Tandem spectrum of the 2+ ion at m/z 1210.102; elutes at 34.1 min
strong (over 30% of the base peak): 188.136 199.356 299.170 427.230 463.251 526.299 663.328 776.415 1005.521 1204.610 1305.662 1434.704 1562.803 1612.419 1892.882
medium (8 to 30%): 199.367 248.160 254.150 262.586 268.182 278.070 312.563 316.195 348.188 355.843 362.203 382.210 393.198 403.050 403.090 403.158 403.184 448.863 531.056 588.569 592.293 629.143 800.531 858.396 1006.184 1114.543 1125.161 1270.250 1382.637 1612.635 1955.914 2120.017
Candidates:
1) (cam)-IQQVDTDKETAQTQLAETNTK [70%]
Neutral mass: 2418.189 Da
Marked peaks:
y2: 248.16
y3: 362.20
y4: 463.25
y5: 592.29
y6: 663.33
y7: 776.42
y9: 1005.52
y11: 1204.61
y12: 1305.66
y13: 1434.70
y14: 1562.80
b2: 299.17
b3: 427.23
b4: 526.30
b9: 1114.54

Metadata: Source organism: Schistosoma mansoni. Enzymatic digestion was performed using trypsin. The data come from Q Exactive HF.